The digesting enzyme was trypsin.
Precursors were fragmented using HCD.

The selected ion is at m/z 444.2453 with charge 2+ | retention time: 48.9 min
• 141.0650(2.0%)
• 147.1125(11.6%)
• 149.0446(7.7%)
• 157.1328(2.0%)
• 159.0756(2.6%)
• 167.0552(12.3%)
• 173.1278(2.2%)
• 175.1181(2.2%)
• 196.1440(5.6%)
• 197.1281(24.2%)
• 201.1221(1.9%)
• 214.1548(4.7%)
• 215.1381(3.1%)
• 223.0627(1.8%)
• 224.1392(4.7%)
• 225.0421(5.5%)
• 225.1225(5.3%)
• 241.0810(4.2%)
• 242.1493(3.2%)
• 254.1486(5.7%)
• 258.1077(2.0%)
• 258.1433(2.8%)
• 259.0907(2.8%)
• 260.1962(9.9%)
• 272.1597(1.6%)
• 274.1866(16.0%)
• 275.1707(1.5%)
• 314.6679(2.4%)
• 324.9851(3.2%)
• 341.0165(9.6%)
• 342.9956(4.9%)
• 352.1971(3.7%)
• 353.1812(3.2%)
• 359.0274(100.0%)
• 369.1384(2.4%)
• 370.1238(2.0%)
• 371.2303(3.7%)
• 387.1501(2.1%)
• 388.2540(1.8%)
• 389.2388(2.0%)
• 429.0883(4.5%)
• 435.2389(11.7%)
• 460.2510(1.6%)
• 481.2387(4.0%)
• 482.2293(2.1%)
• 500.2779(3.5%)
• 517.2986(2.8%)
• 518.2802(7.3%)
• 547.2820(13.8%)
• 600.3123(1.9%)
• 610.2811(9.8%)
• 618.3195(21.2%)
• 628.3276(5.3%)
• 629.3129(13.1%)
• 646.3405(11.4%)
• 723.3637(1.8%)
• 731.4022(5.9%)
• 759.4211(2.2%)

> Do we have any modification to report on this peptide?
No, nothing to report.

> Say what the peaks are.
mz,ion
147.1125,y1
214.1548,a2
224.1392,b2-H2O
225.1225,b2-NH3
242.1493,b2
260.1962,y2
314.6679,y5-H2O 2+
352.1971,b3-H2O
353.1812,b3-NH3
369.1384,int. QEE-H2O
371.2303,y3-H2O
387.1501,int. QEE
389.2388,y3
435.2389,precursor-H2O 2+
481.2387,b4-H2O
518.2802,y4
610.2811,b5-H2O
628.3276,y5-H2O
629.3129,y5-NH3
646.3405,y5
723.3637,b6-H2O
759.4211,y6

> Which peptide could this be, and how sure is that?
1. QLQEELK (confidence 99%)
Apparently also in the isolation window: ASLASADVR [z=2] - b2 159.0756, y1 175.1181, b3 272.1597, y2 274.1866, y4 460.2510, y5 547.2820, y6 618.3195, y7 731.4022